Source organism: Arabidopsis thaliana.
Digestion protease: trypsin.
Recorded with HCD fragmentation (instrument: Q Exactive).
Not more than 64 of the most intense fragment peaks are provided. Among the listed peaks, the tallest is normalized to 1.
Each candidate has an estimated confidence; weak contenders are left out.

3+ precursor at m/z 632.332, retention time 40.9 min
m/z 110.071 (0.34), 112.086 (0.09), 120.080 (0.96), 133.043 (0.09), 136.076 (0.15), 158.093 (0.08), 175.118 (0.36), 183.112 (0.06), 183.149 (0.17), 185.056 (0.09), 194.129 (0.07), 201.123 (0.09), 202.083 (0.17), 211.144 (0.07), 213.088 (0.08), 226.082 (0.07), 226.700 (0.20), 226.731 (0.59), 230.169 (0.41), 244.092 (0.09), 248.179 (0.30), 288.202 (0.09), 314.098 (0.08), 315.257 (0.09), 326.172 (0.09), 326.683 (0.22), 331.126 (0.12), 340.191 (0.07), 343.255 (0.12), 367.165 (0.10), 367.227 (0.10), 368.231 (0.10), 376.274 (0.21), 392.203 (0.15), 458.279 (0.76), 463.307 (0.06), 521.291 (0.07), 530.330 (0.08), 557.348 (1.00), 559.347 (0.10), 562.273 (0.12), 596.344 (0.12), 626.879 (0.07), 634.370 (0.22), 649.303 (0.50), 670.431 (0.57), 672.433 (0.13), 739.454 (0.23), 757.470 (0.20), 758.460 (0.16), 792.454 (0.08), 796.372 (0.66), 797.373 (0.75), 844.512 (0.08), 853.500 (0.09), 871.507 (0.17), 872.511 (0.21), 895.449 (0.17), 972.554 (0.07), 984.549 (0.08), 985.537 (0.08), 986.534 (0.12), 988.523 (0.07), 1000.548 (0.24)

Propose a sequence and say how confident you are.
1. (+229.16)-LDVISNEVFSNC(+57.02)LR, probability 99%

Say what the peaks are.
[(112.086, "R-NH3 immonium"), (120.080, "F immonium"), (133.043, "C(cam) immonium"), (158.093, "y(1)-NH3"), (175.118, "y(1)"), (183.112, "internal-IS-H2O"), (201.123, "internal-IS"), (202.083, "internal-SN"), (226.082, "internal-NE-H2O"), (230.169, "tag ion"), (244.092, "internal-NE"), (288.202, "y(2)"), (315.257, "a(1)"), (331.126, "internal-SNE"), (343.255, "b(1)"), (458.279, "b(2)"), (557.348, "b(3)"), (562.273, "y(4)"), (649.303, "y(5)"), (670.431, "b(4)"), (739.454, "b(5)-H2O"), (757.470, "b(5)"), (758.460, "b(5) iso1"), (796.372, "y(6)"), (853.500, "b(6)-H2O"), (871.507, "b(6)"), (895.449, "y(7)"), (972.554, "a(7)"), (1000.548, "b(7)")]

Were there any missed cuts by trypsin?
Count: 0.

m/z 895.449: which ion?
At m/z 895.449: y(7), corresponding to the last 7 residues (VFSNCLR), charge 1+.

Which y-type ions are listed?
y1, y2, y4, y5, y6 and y7.